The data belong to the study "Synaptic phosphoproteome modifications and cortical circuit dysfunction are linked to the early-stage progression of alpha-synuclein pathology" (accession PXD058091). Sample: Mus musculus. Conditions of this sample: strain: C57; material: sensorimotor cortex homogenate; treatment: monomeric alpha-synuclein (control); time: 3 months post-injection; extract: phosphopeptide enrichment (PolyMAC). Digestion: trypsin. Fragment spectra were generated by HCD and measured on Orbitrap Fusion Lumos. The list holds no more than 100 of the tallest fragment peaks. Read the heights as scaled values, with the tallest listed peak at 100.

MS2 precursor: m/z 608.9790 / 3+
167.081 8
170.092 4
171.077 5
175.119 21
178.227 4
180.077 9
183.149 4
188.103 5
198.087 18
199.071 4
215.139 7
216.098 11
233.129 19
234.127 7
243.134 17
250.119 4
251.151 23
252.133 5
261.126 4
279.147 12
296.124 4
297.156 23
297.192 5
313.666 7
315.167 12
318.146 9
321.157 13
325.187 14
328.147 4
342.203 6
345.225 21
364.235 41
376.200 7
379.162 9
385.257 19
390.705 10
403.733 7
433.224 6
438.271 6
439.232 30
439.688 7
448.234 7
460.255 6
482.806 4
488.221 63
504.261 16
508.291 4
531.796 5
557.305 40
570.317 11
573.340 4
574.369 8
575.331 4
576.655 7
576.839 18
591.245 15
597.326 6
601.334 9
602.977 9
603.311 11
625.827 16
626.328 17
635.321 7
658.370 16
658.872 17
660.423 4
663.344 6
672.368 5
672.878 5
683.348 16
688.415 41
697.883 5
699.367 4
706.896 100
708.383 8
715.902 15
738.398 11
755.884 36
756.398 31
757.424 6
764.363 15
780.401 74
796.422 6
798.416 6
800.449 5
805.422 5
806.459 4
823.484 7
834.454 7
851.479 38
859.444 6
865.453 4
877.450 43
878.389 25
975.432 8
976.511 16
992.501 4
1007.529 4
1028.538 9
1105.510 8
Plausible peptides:
1. QSVPYGMAAVIRS[+79.9663]PLR (very strong, 99%)
Modified residues: phosphorylation on S13
Precursor error: +1.9 ppm
Intensity explained: 29%
Bond coverage: 6 of 15
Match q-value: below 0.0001
Observed mass: 1823.915 Da
Ion assignments: 175.12 is y1, 385.26 is y3, 531.80 is y9²⁺, 625.83 is y11²⁺, 755.88 is y13²⁺, 504.26 is y13³⁺, 805.42 is y14²⁺, 216.10 is b2, 315.17 is b3, 482.81 is y9-H3PO4²⁺, 576.84 is y11-H3PO4²⁺, 658.37 is y12-H3PO4²⁺, 706.90 is y13-H3PO4²⁺, 198.09 is b2-H2O, 199.07 is b2-NH3, 297.16 is b3-H2O, 188.10 is a2, 602.98 is precursor-H2O³⁺, 318.15 is internal-PYG, 603.31 is precursor-H2O³⁺ M+1, 626.33 is y11²⁺ M+1, 658.87 is y12-H3PO4²⁺ M+1